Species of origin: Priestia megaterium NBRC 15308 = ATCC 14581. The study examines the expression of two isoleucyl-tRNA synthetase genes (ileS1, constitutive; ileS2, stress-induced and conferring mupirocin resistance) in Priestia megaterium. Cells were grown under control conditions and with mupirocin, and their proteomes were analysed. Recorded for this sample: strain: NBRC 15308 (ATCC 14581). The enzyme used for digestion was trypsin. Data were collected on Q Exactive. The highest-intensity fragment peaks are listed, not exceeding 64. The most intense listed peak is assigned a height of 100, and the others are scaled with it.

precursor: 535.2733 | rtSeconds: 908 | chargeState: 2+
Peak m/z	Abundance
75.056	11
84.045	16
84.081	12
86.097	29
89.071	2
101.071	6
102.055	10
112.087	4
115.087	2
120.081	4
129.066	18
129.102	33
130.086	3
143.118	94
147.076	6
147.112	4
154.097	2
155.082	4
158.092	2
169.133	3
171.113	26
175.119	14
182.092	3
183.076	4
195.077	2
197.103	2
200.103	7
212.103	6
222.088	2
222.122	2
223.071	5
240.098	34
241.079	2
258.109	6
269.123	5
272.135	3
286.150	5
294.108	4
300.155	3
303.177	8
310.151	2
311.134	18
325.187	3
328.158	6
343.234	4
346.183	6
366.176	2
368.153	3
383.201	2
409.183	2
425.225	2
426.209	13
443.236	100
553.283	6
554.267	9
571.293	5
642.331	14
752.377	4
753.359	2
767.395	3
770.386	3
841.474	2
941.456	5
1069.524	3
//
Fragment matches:
- y1, 175.119
- y3, 346.183
- y4, 443.236
- y5, 571.293
- y5²⁺, 286.150
- y6, 642.331
- y7, 770.386
- b2, 171.113
- b3, 300.155
- y1-NH3, 158.092
- y2-NH3, 272.135
- y4-H2O, 425.225
- y4-NH3, 426.209
- y5-NH3, 554.267
- y7-NH3, 753.359
- a2, 143.118
- int PG, 155.082
- int QA, 200.103
- int EQ-H2O, 240.098
- int EQ, 258.109
- int PGN, 269.123
- int QAQ, 328.158
- imm(E-H2O), 84.045
- imm(L/I), 86.097
- imm(Q), 101.071
- imm(E), 102.055
- imm(R-NH3), 112.087
ID: GIEQAQPGNR [0.99]
Mods: none
Chemical formula: C43H72N16O16
Calculated monoisotopic mass: 1068.5312 Da
Precursor mass error: +0.8 ppm
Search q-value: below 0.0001
From protein: Methionine aminopeptidase (map, A0A0B6AT76)
Position in protein: 133-142
Protein's organism: Priestia megaterium
Precursor neutral mass: 1068.532 Da